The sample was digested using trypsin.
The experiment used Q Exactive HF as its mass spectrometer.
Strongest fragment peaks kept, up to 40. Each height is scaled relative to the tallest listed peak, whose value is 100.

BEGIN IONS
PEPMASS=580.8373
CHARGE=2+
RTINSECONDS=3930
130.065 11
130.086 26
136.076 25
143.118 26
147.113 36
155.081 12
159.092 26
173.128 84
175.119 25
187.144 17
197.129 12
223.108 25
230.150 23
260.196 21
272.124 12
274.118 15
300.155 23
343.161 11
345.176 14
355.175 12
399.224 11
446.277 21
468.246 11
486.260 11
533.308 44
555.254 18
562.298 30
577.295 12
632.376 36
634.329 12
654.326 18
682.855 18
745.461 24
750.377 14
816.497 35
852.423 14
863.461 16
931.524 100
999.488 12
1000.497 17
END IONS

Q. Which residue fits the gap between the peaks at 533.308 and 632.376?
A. The gap amounts to 99.068; the matching residue is valine (V) at residue mass 99.068.

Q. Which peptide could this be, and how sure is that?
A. TKDAIVSWIK
Match confidence: confident, 99%

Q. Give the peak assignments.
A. y1-17 130.09 | y1 147.11 | immonium W 159.09 | b2 230.15 | y2 260.20 | int(SW) 274.12 | int(DAI) 300.16 | b3 345.18 | int(DAIV) 399.22 | y3 446.28 | y4 533.31 | y5 632.38 | y6 745.46 | y7 816.50 | y8 931.52

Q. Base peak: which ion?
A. The peak at m/z 931.524 is the ion y8, which here means the last 8 residues (DAIVSWIK), charge 1+.

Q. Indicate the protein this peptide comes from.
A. Protein disulfide-isomerase (KK1_038313, A0A151RCP3), residues 165 to 174.

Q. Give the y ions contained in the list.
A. y1, y2, y3, y4, y5, y6, y7 and y8.

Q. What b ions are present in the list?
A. b2 and b3.